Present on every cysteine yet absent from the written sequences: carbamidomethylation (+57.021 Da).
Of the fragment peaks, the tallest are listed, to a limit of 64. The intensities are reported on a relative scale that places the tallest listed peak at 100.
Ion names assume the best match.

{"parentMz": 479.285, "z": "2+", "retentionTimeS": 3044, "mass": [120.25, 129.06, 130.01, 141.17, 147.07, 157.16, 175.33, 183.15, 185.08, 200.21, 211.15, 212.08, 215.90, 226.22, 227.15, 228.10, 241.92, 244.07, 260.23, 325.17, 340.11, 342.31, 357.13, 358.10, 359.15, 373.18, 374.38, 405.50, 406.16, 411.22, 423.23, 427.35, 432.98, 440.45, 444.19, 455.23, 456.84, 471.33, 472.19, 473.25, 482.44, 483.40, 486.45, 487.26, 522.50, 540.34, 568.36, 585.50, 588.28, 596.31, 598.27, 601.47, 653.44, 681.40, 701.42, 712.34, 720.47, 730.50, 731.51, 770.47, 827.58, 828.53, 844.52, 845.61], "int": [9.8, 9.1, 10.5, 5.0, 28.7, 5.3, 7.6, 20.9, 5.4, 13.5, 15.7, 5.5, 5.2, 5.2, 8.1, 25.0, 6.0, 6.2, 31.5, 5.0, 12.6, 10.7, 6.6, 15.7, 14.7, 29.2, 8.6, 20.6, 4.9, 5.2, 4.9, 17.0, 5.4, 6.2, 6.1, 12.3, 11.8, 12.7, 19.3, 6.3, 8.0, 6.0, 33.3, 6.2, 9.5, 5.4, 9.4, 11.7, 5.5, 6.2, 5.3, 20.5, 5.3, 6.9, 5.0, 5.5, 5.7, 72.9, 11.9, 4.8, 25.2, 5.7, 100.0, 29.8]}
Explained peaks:
* 147.07 = y1 +K
* 260.23 = y2 +L
* 373.18 = y3 +L
* 486.45 = y4 +I
* 601.47 = y5 +D
* 730.50 = y6 +E
* 844.52 = y7 +N
* 228.10 = b2 +IN
* 357.13 = b3 +E
* 472.19 = b4 +D
* 585.50 = b5 +I
* 129.06 = y1-H2O
* 827.58 = y7-NH3
* 211.15 = b2-NH3
* 340.11 = b3-NH3
* 455.23 = b4-NH3
* 568.36 = b5-NH3
* 681.40 = b6-NH3
* 200.21 = a2
* 473.25 = b4 M+1
* 487.26 = y4 M+1
* 731.51 = y6 M+1
* 828.53 = y7-NH3 M+1
* 845.61 = y7 M+1
Best candidate: INEDILLK
How sure: confident, 99%
Alternatives: -
Formula: C43H76N10O14 | Calculated monoisotopic mass: 956.5542 Da | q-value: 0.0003 | Precursor neutral mass: 956.555 Da | Residues whose order the peaks leave open: none

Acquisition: Species sampled: Methylorubrum extorquens PA1. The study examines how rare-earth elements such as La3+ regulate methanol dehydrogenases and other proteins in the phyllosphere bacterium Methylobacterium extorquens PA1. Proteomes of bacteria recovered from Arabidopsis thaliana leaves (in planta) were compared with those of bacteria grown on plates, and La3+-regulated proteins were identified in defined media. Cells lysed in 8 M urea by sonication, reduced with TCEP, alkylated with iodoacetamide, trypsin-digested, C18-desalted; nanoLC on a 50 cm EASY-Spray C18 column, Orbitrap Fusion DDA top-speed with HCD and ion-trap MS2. Protease for the digest: trypsin. Instrument: Orbitrap Fusion; fragmentation: HCD. Fragment tolerance: 0.5 m/z.